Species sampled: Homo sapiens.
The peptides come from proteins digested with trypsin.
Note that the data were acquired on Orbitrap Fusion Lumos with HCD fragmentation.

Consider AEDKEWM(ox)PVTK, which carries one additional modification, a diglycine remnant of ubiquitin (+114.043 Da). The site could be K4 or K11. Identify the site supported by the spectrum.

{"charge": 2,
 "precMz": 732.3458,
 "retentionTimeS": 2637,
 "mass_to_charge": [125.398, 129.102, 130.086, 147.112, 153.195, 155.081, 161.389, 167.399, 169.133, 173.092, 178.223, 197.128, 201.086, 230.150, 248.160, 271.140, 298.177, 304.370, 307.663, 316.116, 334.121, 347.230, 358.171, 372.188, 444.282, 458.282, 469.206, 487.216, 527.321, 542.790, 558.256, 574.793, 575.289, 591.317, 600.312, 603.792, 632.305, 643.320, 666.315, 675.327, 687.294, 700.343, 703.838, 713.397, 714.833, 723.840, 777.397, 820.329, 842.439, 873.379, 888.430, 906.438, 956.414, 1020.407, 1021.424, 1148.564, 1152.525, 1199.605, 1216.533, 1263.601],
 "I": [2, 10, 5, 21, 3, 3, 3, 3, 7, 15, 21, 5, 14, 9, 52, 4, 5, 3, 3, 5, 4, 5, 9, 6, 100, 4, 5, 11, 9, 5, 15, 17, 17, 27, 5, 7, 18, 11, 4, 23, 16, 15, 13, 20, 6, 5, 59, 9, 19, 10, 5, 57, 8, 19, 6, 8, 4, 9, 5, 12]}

Site assignment: K4 (AEDK(gg)EWM(ox)PVTK). Agreement with y4+ at 444.282, y6+ at 777.397 and y7+ at 906.438 is found for K4 but not for K11.

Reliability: 99%
Marked peaks:
mz,ion
129.102,y1-H2O+
130.086,y1-NH3+
147.112,y1+
169.133,int(PV-CO)
173.092,a2+
197.128,int(PV)
201.086,b2+
230.150,y2-H2O+
248.160,y2+
298.177,int(PVT)
316.116,b3+
334.121,int(WM(ox))
347.230,y3+
358.171,int(DK(gg))
372.188,int(K(gg)E)
444.282,y4+
469.206,int(EDK(gg)-H2O)
487.216,int(EDK(gg))
527.321,y5-CH4SO+
542.790,y8-CH4SO++
558.256,b4+
574.793,y8++
591.317,y5+
632.305,y9++
687.294,b5+
700.343,precursor-CH4SO++
713.397,y6-CH4SO+
723.840,precursor-NH3++
777.397,y6+
842.439,y7-CH4SO+
873.379,b6+
888.430,y7-H2O+
906.438,y7+
956.414,b7-CH4SO+
1020.407,b7+
1148.564,y8+
1152.525,b9-CH4SO+
1199.605,y9-CH4SO+
1216.533,b9+
1263.601,y9+